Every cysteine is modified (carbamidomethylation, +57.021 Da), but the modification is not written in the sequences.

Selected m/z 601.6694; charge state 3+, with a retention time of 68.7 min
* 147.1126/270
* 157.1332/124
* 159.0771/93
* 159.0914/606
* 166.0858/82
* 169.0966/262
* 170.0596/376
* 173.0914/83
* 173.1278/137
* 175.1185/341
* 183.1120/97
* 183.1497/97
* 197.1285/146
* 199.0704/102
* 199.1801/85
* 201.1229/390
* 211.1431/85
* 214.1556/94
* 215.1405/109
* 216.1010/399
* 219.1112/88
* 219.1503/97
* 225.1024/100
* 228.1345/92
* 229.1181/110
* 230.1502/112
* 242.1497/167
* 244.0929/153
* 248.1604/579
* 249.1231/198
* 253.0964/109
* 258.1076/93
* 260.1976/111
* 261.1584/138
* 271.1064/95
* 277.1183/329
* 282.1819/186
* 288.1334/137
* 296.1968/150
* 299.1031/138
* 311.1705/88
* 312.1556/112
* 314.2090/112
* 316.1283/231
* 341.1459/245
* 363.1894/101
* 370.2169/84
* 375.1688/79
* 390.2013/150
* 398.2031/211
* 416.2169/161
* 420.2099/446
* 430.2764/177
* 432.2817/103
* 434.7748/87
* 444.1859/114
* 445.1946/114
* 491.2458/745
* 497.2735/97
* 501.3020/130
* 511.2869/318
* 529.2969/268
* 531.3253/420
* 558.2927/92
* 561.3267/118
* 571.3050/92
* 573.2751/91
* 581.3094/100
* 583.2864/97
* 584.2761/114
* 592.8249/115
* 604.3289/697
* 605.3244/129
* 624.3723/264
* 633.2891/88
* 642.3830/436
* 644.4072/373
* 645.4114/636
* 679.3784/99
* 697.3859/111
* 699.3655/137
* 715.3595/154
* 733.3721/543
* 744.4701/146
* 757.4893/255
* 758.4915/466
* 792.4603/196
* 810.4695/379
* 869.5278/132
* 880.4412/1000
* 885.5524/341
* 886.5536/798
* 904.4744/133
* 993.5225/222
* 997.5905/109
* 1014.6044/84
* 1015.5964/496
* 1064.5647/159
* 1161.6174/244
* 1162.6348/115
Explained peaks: 147.11 (y1 +K), 248.16 (y2 +T), 363.19 (y3 +D), 420.21 (y4 +G), 491.25 (y5 +A), 604.33 (y6 +L), 733.37 (y7 +E), 880.44 (y8 +F), 993.52 (y9 +I), 497.27 (y9++), 1064.56 (y10 +A), 1161.62 (y11 +P), 581.31 (y11++), 201.12 (b2 +LS), 416.22 (b4 +QS), 529.30 (b5 +L), 642.38 (b6 +L), 810.47 (b8 +PA), 230.15 (y2-H2O), 173.09 (y3-H2O++), 715.36 (y7-H2O), 183.11 (b2-H2O), 311.17 (b3-H2O), 312.16 (b3-NH3), 398.20 (b4-H2O), 511.29 (b5-H2O), 624.37 (b6-H2O), 792.46 (b8-H2O), 173.13 (a2), 501.30 (a5), 169.10 (internal PA), 183.15 (internal LP-CO), 211.14 (internal LP), 242.15 (internal LAG), 244.09 (internal AGD), 249.12 (internal FE-CO), 261.16 (internal IF), 277.12 (internal FE), 282.18 (internal LPA), 296.20 (internal SLL-H2O), 314.21 (internal SLL), 390.20 (internal IFE), 558.29 (internal PAIFE)
Leading candidate: LSQSLLPAIFELAGDTK (confidence 99%)
Chemical formula: C82H135N19O26 | Matched intensity: 50% | Backbone bonds with an ion: 14 of 16

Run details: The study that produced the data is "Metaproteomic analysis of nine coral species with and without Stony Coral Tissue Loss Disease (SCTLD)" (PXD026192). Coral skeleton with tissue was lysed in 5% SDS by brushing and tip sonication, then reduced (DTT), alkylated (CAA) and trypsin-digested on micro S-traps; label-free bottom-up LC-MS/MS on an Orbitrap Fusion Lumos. Sample details: organism: Meandrina meandrites; material: coral nubbin (tissue with skeleton). Protein cleavage by trypsin. The instrument used was Orbitrap Fusion Lumos.